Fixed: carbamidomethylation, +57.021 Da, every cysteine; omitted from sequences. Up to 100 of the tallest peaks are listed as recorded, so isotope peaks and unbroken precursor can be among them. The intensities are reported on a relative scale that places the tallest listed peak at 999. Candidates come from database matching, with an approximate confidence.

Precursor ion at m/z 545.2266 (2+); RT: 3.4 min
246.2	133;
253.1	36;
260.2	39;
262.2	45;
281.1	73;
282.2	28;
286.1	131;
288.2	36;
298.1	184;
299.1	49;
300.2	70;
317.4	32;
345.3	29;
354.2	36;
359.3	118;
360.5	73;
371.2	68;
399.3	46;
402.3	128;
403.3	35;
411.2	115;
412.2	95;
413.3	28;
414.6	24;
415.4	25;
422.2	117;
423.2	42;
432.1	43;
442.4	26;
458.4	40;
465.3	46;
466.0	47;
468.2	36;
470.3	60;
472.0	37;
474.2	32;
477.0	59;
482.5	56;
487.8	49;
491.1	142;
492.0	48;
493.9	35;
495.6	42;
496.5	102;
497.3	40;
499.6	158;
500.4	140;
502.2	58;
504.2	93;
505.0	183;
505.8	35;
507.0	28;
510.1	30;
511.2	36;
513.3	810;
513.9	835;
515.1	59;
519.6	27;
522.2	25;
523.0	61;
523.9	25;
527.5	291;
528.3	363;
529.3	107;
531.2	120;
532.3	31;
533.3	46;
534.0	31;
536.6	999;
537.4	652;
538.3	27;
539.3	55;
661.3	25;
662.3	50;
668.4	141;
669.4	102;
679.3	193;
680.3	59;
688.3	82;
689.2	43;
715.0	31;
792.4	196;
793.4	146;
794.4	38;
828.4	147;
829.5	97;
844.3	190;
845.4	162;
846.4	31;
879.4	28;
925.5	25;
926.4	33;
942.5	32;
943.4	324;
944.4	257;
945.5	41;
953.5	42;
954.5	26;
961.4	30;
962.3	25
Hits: {"CHIQECDK": "near certain"}
Mods: only the fixed ones | Chemical formula: C42H68N14O16S2 | Calculated mass: 1088.4379 Da | Error: +0.7 ppm | Matched intensity: 27% | Backbone bonds with an ion: 6 of 7 | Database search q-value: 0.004 | Taxon: Homo sapiens | Observed mass: 1088.439 Da | Cleavage: one end was not made by the enzyme
Ions assigned: precursor-H2O^2 536.6; b7 943.4; y6 792.4; y5 679.3; b2 298.1; b6 828.4; b5 668.4; y3 422.2; b3 411.2; b6 isotope 829.5; y5 isotope 680.3; b4 539.3; y5-NH3 662.3; y4-H2O 533.3; y2 262.2; y3 isotope 423.2; b7-NH3 926.4; b7-H2O 925.5; y5-H2O 661.3

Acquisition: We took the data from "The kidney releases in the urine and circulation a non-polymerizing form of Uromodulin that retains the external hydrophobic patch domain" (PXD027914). Taxon: Homo sapiens. Sample conditions: method: Orbitrap Fusion Lumos, trypsin digest, CID. Digested with trypsin. Fragmentation | CID. Fragment m/z values are accurate only to about 0.5.